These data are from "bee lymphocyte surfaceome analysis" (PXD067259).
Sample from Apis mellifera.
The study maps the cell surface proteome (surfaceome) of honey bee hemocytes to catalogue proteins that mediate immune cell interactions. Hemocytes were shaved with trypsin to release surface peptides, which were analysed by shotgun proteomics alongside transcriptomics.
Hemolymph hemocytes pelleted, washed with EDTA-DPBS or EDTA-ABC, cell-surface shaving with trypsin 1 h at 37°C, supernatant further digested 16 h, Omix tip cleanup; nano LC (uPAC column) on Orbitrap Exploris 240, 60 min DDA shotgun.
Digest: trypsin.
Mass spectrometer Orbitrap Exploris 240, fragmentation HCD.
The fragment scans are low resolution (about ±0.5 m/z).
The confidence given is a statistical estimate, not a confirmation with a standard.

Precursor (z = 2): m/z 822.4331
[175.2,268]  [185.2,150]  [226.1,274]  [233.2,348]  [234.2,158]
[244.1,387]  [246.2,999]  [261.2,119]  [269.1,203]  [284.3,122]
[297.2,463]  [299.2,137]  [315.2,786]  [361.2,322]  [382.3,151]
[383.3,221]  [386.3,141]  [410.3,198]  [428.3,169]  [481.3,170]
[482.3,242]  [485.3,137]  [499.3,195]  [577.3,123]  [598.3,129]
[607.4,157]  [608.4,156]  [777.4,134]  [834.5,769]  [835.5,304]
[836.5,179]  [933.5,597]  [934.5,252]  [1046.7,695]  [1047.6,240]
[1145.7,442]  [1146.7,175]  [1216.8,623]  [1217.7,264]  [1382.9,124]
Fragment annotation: 175.2 -> y1 | 226.1 -> b2-H2O | 244.1 -> b2 | 246.2 -> y2 | 297.2 -> b3-H2O | 315.2 -> b3 | 361.2 -> y3 | 410.3 -> b4-H2O | 428.3 -> b4 | 481.3 -> b5-H2O | 482.3 -> b5-NH3 | 499.3 -> b5 | 577.3 -> y5 | 598.3 -> b6 | 777.4 -> y7 | 834.5 -> y8 | 835.5 -> y8 13C | 933.5 -> y9 | 934.5 -> y9 13C | 1046.7 -> y10 | 1047.6 -> y10 13C | 1145.7 -> y11 | 1146.7 -> y11 13C | 1216.8 -> y12 | 1217.7 -> y12 13C | 1382.9 -> y14-H2O
Best candidate: ENAIAVIVGTVTDDAR 0.99
Precursor error: -0.6 ppm
Backbone bonds with an ion: 12 of 15
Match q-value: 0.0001
From protein: Large ribosomal subunit protein eL18 (102654426, A0A7M7GSV9)
Residues: 76-91
Organism: Apis mellifera
Neutral mass: 1642.852 Da
Order taken from the database: E1-N2, T10-V11, T12-D13